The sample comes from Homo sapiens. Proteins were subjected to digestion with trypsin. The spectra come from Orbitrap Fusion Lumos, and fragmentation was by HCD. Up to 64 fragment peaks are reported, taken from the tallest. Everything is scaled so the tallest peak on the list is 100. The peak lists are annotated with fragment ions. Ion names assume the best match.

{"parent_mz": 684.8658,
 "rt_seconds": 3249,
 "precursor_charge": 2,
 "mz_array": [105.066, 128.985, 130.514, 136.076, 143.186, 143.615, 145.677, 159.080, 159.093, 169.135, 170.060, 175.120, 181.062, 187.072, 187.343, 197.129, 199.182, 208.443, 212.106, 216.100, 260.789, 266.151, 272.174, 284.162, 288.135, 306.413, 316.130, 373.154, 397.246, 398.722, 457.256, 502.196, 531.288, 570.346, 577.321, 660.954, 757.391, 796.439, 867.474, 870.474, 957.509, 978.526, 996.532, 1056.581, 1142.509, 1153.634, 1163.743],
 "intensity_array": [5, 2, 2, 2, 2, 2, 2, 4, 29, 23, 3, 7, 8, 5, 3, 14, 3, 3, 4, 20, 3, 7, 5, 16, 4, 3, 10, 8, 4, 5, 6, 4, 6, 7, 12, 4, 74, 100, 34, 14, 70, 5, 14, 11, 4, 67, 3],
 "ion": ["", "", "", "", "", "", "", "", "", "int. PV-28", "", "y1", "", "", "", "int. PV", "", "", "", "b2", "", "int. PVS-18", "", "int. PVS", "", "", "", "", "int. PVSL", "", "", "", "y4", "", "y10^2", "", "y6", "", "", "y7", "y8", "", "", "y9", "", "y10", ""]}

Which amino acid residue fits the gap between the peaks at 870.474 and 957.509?
Peak-to-peak difference 87.035; matches serine (S), residue mass 87.032.

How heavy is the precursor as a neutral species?
Evaluating 2 × (m/z − 1.00728) gives 1367.717 Da.

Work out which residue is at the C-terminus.
Residue: arginine (R).

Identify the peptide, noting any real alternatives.
SQPVSLPEELNR
Est. probability: 99%

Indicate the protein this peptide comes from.
RNA polymerase-associated protein RTF1 homolog (RTF1, Q92541), residues 350 to 361.

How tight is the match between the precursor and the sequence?
m/z (calc) = 684.8595; error = +9.2 ppm.

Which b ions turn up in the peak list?
b2.

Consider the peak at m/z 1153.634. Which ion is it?
At m/z 1153.634: y10, corresponding to the last 10 residues (PVSLPEELNR), charge 1+.